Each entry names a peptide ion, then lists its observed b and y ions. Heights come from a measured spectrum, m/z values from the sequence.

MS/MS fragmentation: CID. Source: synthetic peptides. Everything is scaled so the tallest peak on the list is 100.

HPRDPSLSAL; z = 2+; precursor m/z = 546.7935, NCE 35
(203.139) 5 = y2
(235.119) 11 = b2
(290.171) 3 = y3
(345.670) 2 = b6^2
(402.212) 14 = b7^2
(403.255) 5 = y4
(429.738) 2 = y8^2
(445.728) 50 = b8^2
(478.264) 24 = y9^2
(481.246) 100 = b9^2
(490.287) 12 = y5
(506.247) 33 = b4
(587.340) 26 = y6
(690.332) 2 = b6
(702.367) 3 = y7
(803.416) 14 = b7
(858.468) 12 = y8
(890.448) 5 = b8
(955.521) 41 = y9
(961.485) 5 = b9

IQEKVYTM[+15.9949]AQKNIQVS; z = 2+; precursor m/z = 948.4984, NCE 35
(371.193) 2 = b3
(446.261) 2 = y4
(499.287) 2 = b4
(540.773) 2 = b9^2
(598.356) 5 = b5
(668.850) 2 = b11^2
(688.399) 5 = y6
(699.358) 2 = y12^2
(725.872) 8 = b12^2
(761.419) 16 = b6
(763.406) 1 = y13^2
(782.414) 22 = b13^2
(816.457) 2 = y7
(827.927) 6 = y14^2
(846.443) 37 = b14^2
(862.467) 8 = b7
(887.495) 31 = y8
(895.977) 100 = b15^2
(1009.502) 4 = b8
(1034.530) 3 = y9
(1135.578) 4 = y10
(1208.598) 5 = b10
(1298.641) 8 = y11
(1336.693) 7 = b11
(1397.709) 3 = y12
(1450.736) 2 = b12
(1563.820) 8 = b13

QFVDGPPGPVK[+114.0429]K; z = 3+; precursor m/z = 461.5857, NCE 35
(147.113) 3 = y1
(276.134) 4 = b2
(293.190) 51 = y4^2
(321.700) 3 = y5^2
(370.227) 48 = y6^2
(375.203) 2 = b3
(389.251) 6 = y2
(418.753) 43 = y7^2
(447.264) 66 = y8^2
(488.319) 4 = y3
(490.230) 6 = b4
(504.777) 100 = y9^2
(547.251) 27 = b5
(554.311) 44 = y10^2
(585.372) 55 = y4
(618.822) 6 = b11^2
(627.846) 3 = y11^2
(642.393) 36 = y5
(644.304) 11 = b6
(739.446) 77 = y6
(741.357) 3 = b7
(798.378) 5 = b8

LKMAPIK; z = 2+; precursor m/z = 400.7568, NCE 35
(147.113) 3 = y1
(242.186) 18 = b2
(344.215) 19 = y6^2
(357.250) 8 = y3
(373.227) 4 = b3
(428.287) 10 = y4
(444.264) 2 = b4
(541.317) 2 = b5
(559.327) 100 = y5
(654.401) 8 = b6
(687.422) 5 = y6

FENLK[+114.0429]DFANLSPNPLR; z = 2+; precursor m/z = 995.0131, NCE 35
(385.256) 10 = y3
(391.161) 6 = b3
(499.299) 3 = y4
(504.245) 5 = b4
(596.352) 72 = y5
(597.283) 20 = b9^2
(653.825) 2 = b10^2
(683.383) 100 = y6
(743.394) 3 = y12^2
(746.383) 15 = b5
(796.468) 24 = y7
(799.936) 5 = y13^2
(802.889) 4 = b13^2
(856.958) 6 = y14^2
(861.410) 12 = b6
(910.510) 35 = y8
(921.479) 1 = y15^2
(981.548) 17 = y9
(1008.479) 5 = b7
(1079.516) 14 = b8
(1128.616) 25 = y10
(1193.559) 7 = b9
(1243.643) 47 = y11
(1306.643) 31 = b10
(1393.675) 24 = b11
(1485.781) 14 = y12
(1598.865) 2 = y13
(1604.770) 5 = b13
(1814.907) 4 = b15

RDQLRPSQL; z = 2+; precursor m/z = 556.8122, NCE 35
(260.160) 6 = y2
(272.135) 58 = b2
(335.193) 19 = b5^2
(347.193) 4 = y3
(357.219) 3 = y6^2
(383.720) 3 = b6^2
(400.194) 9 = b3
(427.236) 27 = b7^2
(444.245) 37 = y4
(491.265) 100 = b8^2
(513.278) 16 = b4
(600.346) 8 = y5
(669.379) 26 = b5
(713.430) 10 = y6
(841.489) 71 = y7
(956.516) 16 = y8